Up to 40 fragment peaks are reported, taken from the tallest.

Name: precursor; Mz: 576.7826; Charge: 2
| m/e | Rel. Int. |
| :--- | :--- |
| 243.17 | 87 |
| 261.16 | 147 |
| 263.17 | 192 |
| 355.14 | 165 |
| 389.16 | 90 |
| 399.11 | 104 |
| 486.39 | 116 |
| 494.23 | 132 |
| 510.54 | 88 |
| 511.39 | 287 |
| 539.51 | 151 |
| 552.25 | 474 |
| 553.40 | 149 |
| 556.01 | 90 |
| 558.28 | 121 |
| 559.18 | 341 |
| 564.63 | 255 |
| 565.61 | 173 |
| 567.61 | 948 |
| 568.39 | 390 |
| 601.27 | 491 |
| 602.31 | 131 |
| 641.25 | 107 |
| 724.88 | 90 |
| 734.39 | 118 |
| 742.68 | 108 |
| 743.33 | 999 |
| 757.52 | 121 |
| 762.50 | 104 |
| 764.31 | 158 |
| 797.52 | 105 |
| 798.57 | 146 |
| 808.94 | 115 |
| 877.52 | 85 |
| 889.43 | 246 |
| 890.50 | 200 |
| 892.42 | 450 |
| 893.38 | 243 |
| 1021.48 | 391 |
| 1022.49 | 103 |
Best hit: FLPGGEYQEL
Reliability: 99%
Could also be: -
Modifications: none
Formula: C54H77N11O17
Calculated monoisotopic mass: 1151.5499 Da
Precursor mass error: +0.7 ppm
Intensity explained: 43%
Bond coverage: 4 of 9
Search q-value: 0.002
Protein's organism: Homo sapiens
Residues whose order the peaks leave open: F1-L2, P3-E6, Q8-E9
Assignments: 243.17: b2-18 or y2-18, 261.16: y2 or b2, 389.16: y3, 552.25: y4, 553.40: y4 iso1, 567.61: prec-18^2, 601.27: b6, 602.31: b6 iso1, 764.31: b7, 892.42: y8, 893.38: y8 iso1, 1021.48: b9, 1022.49: b9 iso1

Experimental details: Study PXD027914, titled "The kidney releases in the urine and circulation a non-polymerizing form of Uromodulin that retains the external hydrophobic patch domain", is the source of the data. Source organism: Homo sapiens. The sample: method: Orbitrap Fusion Lumos, chymotrypsin digest, CID. Protein cleavage by chymotrypsin. The fragments were produced by CID. Expect fragment mass errors of up to 0.5 m/z.